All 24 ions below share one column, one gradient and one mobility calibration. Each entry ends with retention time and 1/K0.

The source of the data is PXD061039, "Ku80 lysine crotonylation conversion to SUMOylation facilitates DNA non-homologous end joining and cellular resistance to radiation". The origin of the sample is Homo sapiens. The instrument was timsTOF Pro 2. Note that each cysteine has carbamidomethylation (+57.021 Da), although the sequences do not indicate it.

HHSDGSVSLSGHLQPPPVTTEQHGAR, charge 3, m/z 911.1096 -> 1/K0 1.043, RT 16.2 min
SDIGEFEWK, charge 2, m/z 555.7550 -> 1/K0 0.878, RT 38.4 min
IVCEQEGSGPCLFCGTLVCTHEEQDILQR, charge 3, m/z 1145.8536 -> 1/K0 1.097, RT 59.2 min
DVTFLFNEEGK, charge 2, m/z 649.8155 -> 1/K0 0.951, RT 52.7 min
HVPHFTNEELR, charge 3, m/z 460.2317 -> 1/K0 0.812, RT 10.1 min
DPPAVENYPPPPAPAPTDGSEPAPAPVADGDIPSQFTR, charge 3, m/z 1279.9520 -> 1/K0 1.133, RT 61.2 min
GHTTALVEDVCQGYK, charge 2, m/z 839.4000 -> 1/K0 1.077, RT 21.0 min
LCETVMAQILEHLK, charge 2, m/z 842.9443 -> 1/K0 1.180, RT 71.1 min
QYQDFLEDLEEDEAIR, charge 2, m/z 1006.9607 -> 1/K0 1.179, RT 72.9 min
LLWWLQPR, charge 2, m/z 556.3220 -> 1/K0 0.879, RT 66.4 min
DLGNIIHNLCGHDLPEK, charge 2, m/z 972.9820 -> 1/K0 1.195, RT 49.2 min
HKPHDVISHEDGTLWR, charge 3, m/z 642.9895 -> 1/K0 0.891, RT 10.1 min
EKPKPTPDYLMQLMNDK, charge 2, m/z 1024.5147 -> 1/K0 1.200, RT 46.6 min
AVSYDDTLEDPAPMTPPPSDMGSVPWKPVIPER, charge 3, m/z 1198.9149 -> 1/K0 1.102, RT 69.7 min
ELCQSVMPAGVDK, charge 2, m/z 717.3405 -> 1/K0 1.008, RT 26.1 min
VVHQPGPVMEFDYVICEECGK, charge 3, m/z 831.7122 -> 1/K0 0.992, RT 56.5 min
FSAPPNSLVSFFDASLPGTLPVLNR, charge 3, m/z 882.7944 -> 1/K0 0.978, RT 87.9 min
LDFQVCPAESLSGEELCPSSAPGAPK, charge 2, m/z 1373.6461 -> 1/K0 1.346, RT 60.5 min
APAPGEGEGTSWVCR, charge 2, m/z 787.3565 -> 1/K0 1.028, RT 21.8 min
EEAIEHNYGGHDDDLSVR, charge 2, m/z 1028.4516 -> 1/K0 1.162, RT 14.4 min
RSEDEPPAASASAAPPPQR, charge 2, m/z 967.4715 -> 1/K0 1.133, RT 7.3 min
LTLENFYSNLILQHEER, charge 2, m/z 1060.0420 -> 1/K0 1.256, RT 68.6 min
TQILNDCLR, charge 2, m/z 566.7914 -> 1/K0 0.900, RT 22.3 min
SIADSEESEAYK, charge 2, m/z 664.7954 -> 1/K0 0.939, RT 10.5 min